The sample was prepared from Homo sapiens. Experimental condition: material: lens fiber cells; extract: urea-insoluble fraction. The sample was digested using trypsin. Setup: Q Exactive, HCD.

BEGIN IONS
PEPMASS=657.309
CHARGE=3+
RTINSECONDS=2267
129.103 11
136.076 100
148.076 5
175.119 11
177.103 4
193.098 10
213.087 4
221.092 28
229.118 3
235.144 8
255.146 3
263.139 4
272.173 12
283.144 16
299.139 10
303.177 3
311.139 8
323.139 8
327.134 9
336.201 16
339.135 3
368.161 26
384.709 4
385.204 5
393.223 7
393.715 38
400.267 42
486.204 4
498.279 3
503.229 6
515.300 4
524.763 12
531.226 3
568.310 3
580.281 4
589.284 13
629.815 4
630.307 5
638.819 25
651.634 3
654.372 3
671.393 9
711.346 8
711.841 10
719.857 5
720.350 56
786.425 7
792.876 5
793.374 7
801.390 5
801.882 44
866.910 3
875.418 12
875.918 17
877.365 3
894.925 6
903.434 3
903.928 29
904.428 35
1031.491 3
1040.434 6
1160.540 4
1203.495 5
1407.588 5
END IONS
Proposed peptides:
#1 YGFYYVEFN[+0.9840]DRN[+0.9840]KPR, 0.99
Modified residues: deamidation on N9 and deamidation on N12 | Elemental formula: C92H124N22O27 | Calculated monoisotopic mass: 1968.9006 Da | Explained intensity: 88% | Bonds covered: 12 of 14 | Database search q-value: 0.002 | Protein match: Lactase-like protein (LCTL, Q6UWM7) | Measured neutral mass: 1968.905 Da | Order not fixed by the main ion series: F8-N9, R11-N12
Fragment ions: {"Imm-Y": 136.076, "y1": 175.119, "a2": 193.098, "b2": 221.092, "internal VE": 229.118, "internal YV-CO": 235.144, "y2-NH3": 255.146, "internal YV": 263.139, "y2": 272.173, "internal FY-CO": 283.144, "internal YY-CO": 299.139, "internal FY": 311.139, "internal YY": 327.134, "y5++": 336.201, "b3": 368.161, "y6-H2O++": 384.709, "y6-NH3++": 385.204, "y6++": 393.715, "y3": 400.267, "a4": 503.229, "y8++": 524.763, "b4": 531.226, "y9-H2O++": 580.281, "y9++": 589.284, "y10-H2O++": 629.815, "y10-NH3++": 630.307, "y10++": 638.819, "p-NH3+++": 651.634, "y5-NH3": 654.372, "y5": 671.393, "y11-H2O++": 711.346, "y11-NH3++": 711.841, "y11++": 720.350, "y6": 786.425, "y12-H2O++": 792.876, "y12-NH3++": 793.374, "y12++": 801.882, "y13-NH3++": 866.910, "y13++": 875.418, "y13++ isotope": 875.918, "y14-H2O++": 894.925, "y14++": 903.928, "y14++ isotope": 904.428, "y8-NH3": 1031.491, "y9-NH3": 1160.540}